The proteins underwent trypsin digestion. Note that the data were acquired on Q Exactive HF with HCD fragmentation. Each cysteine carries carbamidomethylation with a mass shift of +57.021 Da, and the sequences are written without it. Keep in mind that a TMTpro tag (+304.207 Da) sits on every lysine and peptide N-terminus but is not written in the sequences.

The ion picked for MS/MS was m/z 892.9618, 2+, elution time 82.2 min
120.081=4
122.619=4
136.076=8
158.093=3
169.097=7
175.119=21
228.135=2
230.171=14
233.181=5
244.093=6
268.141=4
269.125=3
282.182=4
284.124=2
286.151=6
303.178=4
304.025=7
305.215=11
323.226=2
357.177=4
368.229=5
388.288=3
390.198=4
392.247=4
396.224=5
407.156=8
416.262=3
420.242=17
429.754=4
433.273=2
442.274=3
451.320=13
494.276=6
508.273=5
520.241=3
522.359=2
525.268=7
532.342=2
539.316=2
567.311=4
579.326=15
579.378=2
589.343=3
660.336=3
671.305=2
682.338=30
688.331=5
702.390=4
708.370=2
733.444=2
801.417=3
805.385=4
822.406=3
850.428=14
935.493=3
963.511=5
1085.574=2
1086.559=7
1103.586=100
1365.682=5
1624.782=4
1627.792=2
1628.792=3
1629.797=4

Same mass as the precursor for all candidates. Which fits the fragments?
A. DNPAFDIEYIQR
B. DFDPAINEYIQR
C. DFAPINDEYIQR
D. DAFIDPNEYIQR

DFDPAINEYIQR, choice B.

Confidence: 99%
Fragment annotation: y1+ at 175.12, y2+ at 303.18, y3+ at 416.26, y4+ at 579.33, y5+ at 708.37, y6+ at 822.41, y7+ at 935.49, y9+ at 1103.59, y11+ at 1365.68, b1+ at 420.24, b2+ at 567.31, b3+ at 682.34, b5+ at 850.43, b6+ at 963.51, y1-NH3+ at 158.09, y2-NH3+ at 286.15, y6-NH3+ at 805.39, y9-H2O+ at 1085.57, y9-NH3+ at 1086.56, a1+ at 392.25, a2+ at 539.32, int. PA at 169.10, int. IN at 228.14, int. NE at 244.09, int. PAI at 282.18, int. DPA at 284.12, int. INE at 357.18, int. PAIN at 396.22, int. NEY at 407.16, int. INEY at 520.24, int. PAINE at 525.27, int. PAINEY at 688.33, imm. F at 120.08, imm. Y at 136.08, tag ion at 305.22